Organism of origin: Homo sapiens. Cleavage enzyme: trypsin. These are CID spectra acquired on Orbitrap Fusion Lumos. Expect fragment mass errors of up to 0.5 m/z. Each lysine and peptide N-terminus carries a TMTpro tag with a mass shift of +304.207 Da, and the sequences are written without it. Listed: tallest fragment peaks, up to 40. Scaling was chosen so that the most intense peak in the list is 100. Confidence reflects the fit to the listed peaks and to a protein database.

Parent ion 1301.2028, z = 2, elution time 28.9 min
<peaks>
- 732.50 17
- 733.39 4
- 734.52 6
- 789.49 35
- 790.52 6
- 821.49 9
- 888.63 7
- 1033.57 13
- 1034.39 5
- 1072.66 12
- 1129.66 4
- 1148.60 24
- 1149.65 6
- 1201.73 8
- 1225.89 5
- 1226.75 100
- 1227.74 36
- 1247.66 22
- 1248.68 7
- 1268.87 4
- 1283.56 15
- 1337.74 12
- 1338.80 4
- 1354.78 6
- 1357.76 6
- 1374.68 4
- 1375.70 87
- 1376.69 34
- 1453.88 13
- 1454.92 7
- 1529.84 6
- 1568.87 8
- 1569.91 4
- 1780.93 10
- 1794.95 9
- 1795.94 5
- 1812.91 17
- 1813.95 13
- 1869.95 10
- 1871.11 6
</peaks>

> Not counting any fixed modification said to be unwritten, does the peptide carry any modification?
Nope.

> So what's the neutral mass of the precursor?
The neutral mass is 2600.391 Da, from (m/z − 1.00728) × 2.

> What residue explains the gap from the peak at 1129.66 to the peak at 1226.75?
Observed 97.09, residue mass 97.05, matched to proline (P).

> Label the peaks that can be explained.
y4+ (732.50), y4+ isotope (733.39), b5+ (734.52), y5+ (789.49), y5+ isotope (790.52), b6+ (821.49), y6+ (888.63), b8+ (1033.57), b8+ isotope (1034.39), y8+ (1072.66), y9+ (1129.66), b9+ (1148.60), b9+ isotope (1149.65), y10+ (1226.75), y10+ isotope (1227.74), b10+ (1247.66), b10+ isotope (1248.68), y11-NH3+ (1337.74), y11-NH3+ isotope (1338.80), y11+ (1354.78), b11-H2O+ (1357.76), b11+ (1375.70), b11+ isotope (1376.69), y12+ (1453.88), y12+ isotope (1454.92), b13+ (1529.84), y13+ (1568.87), y13+ isotope (1569.91), y15+ (1780.93), b16-H2O+ (1794.95), b16+ (1812.91), b16+ isotope (1813.95), b17+ (1869.95), b17+ isotope (1871.11)

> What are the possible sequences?
* ALSGTSPDDVQPGPSVGPPSK 99%

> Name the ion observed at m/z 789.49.
m/z 789.49 is due to y5+, that is, the last 5 residues (GPPSK), charge 1+.

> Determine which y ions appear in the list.
y4, y5, y6, y8, y9, y10, y11, y12, y13 and y15.

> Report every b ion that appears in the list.
b5, b6, b8, b9, b10, b11, b13, b16 and b17.